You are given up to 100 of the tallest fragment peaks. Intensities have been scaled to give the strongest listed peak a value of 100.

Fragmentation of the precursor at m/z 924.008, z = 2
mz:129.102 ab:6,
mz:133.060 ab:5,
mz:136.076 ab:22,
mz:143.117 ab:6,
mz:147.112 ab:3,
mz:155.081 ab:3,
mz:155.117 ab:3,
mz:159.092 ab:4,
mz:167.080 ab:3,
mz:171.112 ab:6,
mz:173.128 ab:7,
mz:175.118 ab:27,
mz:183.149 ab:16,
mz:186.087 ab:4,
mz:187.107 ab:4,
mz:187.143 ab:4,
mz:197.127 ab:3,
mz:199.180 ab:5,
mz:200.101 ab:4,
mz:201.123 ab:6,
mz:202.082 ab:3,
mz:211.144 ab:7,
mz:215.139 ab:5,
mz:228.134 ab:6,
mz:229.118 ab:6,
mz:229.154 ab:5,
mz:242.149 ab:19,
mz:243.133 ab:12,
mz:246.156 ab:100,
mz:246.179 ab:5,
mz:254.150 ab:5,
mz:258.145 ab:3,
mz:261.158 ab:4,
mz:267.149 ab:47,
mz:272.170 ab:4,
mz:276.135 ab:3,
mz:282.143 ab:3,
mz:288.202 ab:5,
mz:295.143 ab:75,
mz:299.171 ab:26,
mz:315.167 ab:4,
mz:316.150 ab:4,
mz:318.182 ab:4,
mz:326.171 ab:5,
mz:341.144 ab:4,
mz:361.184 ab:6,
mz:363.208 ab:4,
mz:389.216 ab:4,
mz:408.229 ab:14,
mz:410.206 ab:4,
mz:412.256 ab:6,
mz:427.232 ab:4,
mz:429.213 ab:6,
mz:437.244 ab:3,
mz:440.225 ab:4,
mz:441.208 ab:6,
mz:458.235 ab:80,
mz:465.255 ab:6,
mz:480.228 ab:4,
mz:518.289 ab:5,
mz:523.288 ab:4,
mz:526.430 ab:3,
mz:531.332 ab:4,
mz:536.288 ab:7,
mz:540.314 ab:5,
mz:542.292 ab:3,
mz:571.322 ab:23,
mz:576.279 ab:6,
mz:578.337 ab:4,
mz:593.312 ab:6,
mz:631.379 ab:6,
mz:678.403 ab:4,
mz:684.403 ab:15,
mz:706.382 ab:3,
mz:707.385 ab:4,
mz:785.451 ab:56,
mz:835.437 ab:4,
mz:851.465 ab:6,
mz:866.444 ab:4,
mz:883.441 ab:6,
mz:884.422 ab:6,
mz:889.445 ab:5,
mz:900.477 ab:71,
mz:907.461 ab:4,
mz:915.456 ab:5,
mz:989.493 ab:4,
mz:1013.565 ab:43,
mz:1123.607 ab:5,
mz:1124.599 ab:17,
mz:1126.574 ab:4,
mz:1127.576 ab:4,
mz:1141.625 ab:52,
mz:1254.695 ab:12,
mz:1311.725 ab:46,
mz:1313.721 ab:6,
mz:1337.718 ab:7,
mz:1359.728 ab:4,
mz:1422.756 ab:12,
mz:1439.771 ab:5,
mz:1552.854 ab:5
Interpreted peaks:
y1: 175.118
y2: 246.156
y3: 361.184
y4: 458.235
y5: 571.322
y6: 684.403
y7: 785.451
y8: 900.477
y9: 1013.565
y10: 1141.625
y11: 1254.695
y12: 1311.725
y13: 1439.771
y14: 1552.854
b2: 295.143
b3: 408.229
b4: 536.288
b5: 593.312
b6: 706.382
y4-H2O: 440.225
y4-NH3: 441.208
y8-NH3: 883.441
y10-H2O: 1123.607
y10-NH3: 1124.599
y13-NH3: 1422.756
b5-NH3: 576.279
a2: 267.149
internal-GI-CO: 143.117
internal-GI: 171.112
internal-LP-CO: 183.149
internal-QG: 186.087
internal-TI-CO: 187.143
internal-TI-H2O: 197.127
internal-LN[Deamidated]-CO: 201.123
internal-LP: 211.144
internal-TI: 215.139
internal-LN[Deamidated]: 229.118
internal-LQ: 242.149
internal-FL: 261.158
internal-LQG: 299.171
internal-LPD: 326.171
internal-FLQ: 389.216
internal-LQGI: 412.256
internal-QGIQ: 427.232
Call: FFLQGIQLN[Deamidated]TILPDAR
P(correct): 99%
Calculated mass: 1845.9989 Da
Share of listed intensity explained: 77%
Bonds covered: 14 of 15
Organism: Homo sapiens
Residues the ladder does not order: none

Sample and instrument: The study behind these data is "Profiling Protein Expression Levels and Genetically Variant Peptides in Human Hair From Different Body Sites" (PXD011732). The sample was taken from Homo sapiens. enzyme=trypsin. Peptides were fragmented with HCD and the spectra were recorded on Q Exactive.